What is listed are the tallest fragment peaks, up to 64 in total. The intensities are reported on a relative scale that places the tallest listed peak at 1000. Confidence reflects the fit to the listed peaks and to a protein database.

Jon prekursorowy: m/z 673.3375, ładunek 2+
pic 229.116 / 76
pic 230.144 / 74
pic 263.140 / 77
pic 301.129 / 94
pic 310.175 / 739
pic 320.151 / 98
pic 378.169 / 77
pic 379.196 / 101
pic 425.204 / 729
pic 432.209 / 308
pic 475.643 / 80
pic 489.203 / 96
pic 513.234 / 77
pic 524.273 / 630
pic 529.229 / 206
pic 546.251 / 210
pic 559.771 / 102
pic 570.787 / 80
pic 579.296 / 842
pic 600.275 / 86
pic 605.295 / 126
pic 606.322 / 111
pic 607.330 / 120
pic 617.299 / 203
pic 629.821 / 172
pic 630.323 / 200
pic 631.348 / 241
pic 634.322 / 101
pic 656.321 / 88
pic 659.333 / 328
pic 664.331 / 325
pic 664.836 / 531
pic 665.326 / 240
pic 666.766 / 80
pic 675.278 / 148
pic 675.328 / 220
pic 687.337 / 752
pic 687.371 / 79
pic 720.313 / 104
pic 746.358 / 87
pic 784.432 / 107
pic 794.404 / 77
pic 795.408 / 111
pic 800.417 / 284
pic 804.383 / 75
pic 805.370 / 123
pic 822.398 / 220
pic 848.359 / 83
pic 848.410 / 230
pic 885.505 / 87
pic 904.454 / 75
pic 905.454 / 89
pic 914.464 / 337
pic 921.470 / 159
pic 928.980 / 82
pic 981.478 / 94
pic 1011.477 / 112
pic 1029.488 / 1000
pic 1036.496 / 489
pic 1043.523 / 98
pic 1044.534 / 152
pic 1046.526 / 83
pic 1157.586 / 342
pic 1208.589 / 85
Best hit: STKDNLYVDYK
Est. probability: 99%
PTMs: none; Chemical formula: C60H92N14O21; Monoisotopic mass: 1344.6561 Da; Explained intensity: 66%; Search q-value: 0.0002; Neutral mass: 1344.660 Da; Order not shown by the fragments: none
Peak assignments:
pic 229.116 / 76 "n/a"
pic 230.144 / 74 "n/a"
pic 263.140 / 77 "int(YV)"
pic 301.129 / 94 "n/a"
pic 310.175 / 739 "y2"
pic 320.151 / 98 "n/a"
pic 378.169 / 77 "int(YVD)"
pic 379.196 / 101 "n/a"
pic 425.204 / 729 "y3"
pic 432.209 / 308 "b4"
pic 475.643 / 80 "n/a"
pic 489.203 / 96 "n/a"
pic 513.234 / 77 "n/a"
pic 524.273 / 630 "y4"
pic 529.229 / 206 "b5-NH3"
pic 546.251 / 210 "b5"
pic 559.771 / 102 "n/a"
pic 570.787 / 80 "y9-NH3++"
pic 579.296 / 842 "y9++"
pic 600.275 / 86 "b10++"
pic 605.295 / 126 "n/a"
pic 606.322 / 111 "n/a"
pic 607.330 / 120 "n/a"
pic 617.299 / 203 "n/a"
pic 629.821 / 172 "y10++"
pic 630.323 / 200 "y10++ 13C"
pic 631.348 / 241 "n/a"
pic 634.322 / 101 "n/a"
pic 656.321 / 88 "n/a"
pic 659.333 / 328 "b6"
pic 664.331 / 325 "precursor-H2O++"
pic 664.836 / 531 "n/a"
pic 665.326 / 240 "n/a"
pic 666.766 / 80 "n/a"
pic 675.278 / 148 "n/a"
pic 675.328 / 220 "n/a"
pic 687.337 / 752 "y5"
pic 687.371 / 79 "n/a"
pic 720.313 / 104 "n/a"
pic 746.358 / 87 "n/a"
pic 784.432 / 107 "n/a"
pic 794.404 / 77 "a7"
pic 795.408 / 111 "n/a"
pic 800.417 / 284 "y6"
pic 804.383 / 75 "b7-H2O"
pic 805.370 / 123 "b7-NH3"
pic 822.398 / 220 "b7"
pic 848.359 / 83 "n/a"
pic 848.410 / 230 "n/a"
pic 885.505 / 87 "n/a"
pic 904.454 / 75 "b8-NH3"
pic 905.454 / 89 "n/a"
pic 914.464 / 337 "y7"
pic 921.470 / 159 "b8"
pic 928.980 / 82 "n/a"
pic 981.478 / 94 "n/a"
pic 1011.477 / 112 "y8-H2O"
pic 1029.488 / 1000 "y8"
pic 1036.496 / 489 "b9"
pic 1043.523 / 98 "n/a"
pic 1044.534 / 152 "n/a"
pic 1046.526 / 83 "n/a"
pic 1157.586 / 342 "y9"
pic 1208.589 / 85 "n/a"

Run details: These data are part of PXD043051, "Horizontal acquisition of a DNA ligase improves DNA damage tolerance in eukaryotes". Biological source: Adineta vaga. Sample conditions: material: whole animal soluble protein extract. The digest was prepared with trypsin. The mass spectrometer was timsTOF Pro.